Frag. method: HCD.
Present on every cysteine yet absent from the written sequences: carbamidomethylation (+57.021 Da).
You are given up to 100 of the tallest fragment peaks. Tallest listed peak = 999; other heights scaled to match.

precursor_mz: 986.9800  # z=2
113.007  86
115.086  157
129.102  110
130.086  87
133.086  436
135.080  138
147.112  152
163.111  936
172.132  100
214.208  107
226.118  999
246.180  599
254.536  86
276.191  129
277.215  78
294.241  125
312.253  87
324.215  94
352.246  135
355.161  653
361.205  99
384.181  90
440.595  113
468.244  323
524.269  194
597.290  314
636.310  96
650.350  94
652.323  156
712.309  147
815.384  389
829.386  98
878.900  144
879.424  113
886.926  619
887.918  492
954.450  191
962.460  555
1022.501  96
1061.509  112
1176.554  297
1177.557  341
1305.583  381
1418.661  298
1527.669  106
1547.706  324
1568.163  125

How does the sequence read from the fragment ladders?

Precursor record: m/z 986.9800 | charge 2+ | neutral mass 1971.945 Da.

y ladder (C-terminus first), start = water + proton (19.018):
y1 147.112: +128.094 = K
y2 246.180: +99.068 = V
y3 361.205: +115.025 = D
y4 524.269: +163.064 = Y
y5 652.323: +128.054 = Q
y6 815.384: +163.061 = Y
y7 962.460: +147.076 = F
y8 1061.509: +99.049 = V
y9 1176.554: +115.045 = D
y10 1305.583: +129.029 = E
y11 1418.661: +113.078 = L/I
y12 1547.706: +129.045 = E
From the final y ion to the whole peptide (MH+): 425.25 = an unresolved gap

Putting the steps together: <gap 425.25>ELEDVFYQYDVK. This is not a full sequence. Each L may be isoleucine.

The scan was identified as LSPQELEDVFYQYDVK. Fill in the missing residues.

425.25: LSPQ, 425.227 by calculation
Calculated mass 1971.947 Da; observed 1971.945 Da.

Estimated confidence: 99%
Fragment assignments:
m/z 147.112: y1
m/z 246.180: y2
m/z 361.205: y3
m/z 524.269: y4
m/z 652.323: y5
m/z 815.384: y6
m/z 962.460: y7
m/z 1061.509: y8
m/z 1176.554: y9
m/z 1305.583: y10
m/z 1418.661: y11
m/z 1547.706: y12
m/z 886.926: y14^2+
m/z 129.102: y1-18
m/z 130.086: y1-17
m/z 829.386: y13-18^2+
m/z 650.350: b6-18
m/z 355.161: internal PQE
m/z 468.244: internal PQEL
m/z 712.309: internal PQELED
m/z 1177.557: y9 iso1